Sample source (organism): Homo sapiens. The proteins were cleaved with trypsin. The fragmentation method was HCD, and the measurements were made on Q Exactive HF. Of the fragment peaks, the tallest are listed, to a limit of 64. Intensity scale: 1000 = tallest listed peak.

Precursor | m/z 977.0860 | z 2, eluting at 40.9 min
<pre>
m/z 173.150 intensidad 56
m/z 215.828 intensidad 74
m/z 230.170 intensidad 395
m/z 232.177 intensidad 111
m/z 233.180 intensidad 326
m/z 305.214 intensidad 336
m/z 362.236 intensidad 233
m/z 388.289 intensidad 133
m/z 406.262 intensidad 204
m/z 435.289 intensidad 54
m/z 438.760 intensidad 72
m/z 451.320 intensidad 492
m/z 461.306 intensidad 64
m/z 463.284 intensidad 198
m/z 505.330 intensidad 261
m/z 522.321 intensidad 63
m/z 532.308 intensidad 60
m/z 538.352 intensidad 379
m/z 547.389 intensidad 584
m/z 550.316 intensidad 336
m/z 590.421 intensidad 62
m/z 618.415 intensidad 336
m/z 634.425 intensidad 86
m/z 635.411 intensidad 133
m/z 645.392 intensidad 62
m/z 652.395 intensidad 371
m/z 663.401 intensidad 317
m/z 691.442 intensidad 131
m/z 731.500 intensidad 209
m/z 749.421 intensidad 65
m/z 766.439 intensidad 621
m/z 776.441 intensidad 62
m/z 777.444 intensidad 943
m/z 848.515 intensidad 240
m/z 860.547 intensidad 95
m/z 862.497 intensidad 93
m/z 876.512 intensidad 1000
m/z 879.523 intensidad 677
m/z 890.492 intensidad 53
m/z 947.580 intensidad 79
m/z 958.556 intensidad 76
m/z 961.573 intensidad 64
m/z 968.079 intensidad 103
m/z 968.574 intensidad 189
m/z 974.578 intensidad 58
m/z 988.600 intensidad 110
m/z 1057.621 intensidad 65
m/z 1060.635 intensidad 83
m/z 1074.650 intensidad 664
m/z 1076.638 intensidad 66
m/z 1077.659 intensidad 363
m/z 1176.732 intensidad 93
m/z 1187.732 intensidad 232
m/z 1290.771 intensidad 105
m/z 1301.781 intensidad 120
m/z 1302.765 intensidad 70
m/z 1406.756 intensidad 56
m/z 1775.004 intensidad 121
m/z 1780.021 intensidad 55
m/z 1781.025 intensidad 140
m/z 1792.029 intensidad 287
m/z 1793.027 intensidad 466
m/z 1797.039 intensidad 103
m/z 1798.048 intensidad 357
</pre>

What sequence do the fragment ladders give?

The precursor ion at m/z 977.0860 carries charge 2+, so its neutral mass is 1952.157 Da.

y series, C-terminal end first, starting from the mass of water plus a proton (19.018):
y1 451.320: +432.302 = K(+304.21)
y2 538.352: +87.032 = S
y3 652.395: +114.043 = N
y4 766.439: +114.044 = N
y5 879.523: +113.084 = L/I
y7 1077.659: +198.136 = maybe V + V
y8 1176.732: +99.073 = V
y9 1290.771: +114.039 = N
Intact peptide (MH+) less the final y ion: 662.39 = unidentified residues

b series, reading in from the N-terminus, initial value a proton (1.007):
b1 362.236: +361.229 = G with the terminal +304.21
b2 463.284: +101.048 = T
b3 550.316: +87.032 = S
b4 663.401: +113.085 = L/I
b5 777.444: +114.043 = N
b6 876.512: +99.068 = V
b8 1074.650: +198.138 = maybe V + V
b9 1187.732: +113.082 = L/I
b10 1301.781: +114.049 = N
Gap between the last b ion and the whole peptide (MH+, less water): 633.37 = unidentified residues

That gives [TMTpro]-GTSLNV{198.138}LNNSK[TMTpro]; these steps do not settle the rest. Mass does not tell L from I, so L stands for either.

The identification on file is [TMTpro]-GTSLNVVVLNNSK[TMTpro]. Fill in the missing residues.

198.138 Da is VV, whose residues add up to 198.137.
The peptide's calculated mass is 1952.155 Da.

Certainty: near certain
Ions assigned: 451.320 is y1 +K[TMTpro] | 538.352 is y2 +S | 652.395 is y3 +N | 766.439 is y4 +N | 879.523 is y5 +L | 1077.659 is y7 +VV | 1176.732 is y8 +V | 1290.771 is y9 +N | 362.236 is b1 +[TMTpro]-G | 463.284 is b2 +T | 550.316 is b3 +S | 663.401 is b4 +L | 777.444 is b5 +N | 876.512 is b6 +V | 1074.650 is b8 +VV | 1187.732 is b9 +L | 1301.781 is b10 +N | 862.497 is y5-NH3 | 961.573 is y6-NH3 | 1060.635 is y7-NH3 | 532.308 is b3-H2O | 645.392 is b4-H2O | 958.556 is b7-NH3 | 1057.621 is b8-NH3 | 435.289 is a2 | 522.321 is a3 | 848.515 is a6 | 968.079 is prec-H2O 2+ | 968.574 is prec-NH3 2+ | 305.214 is cleaved tag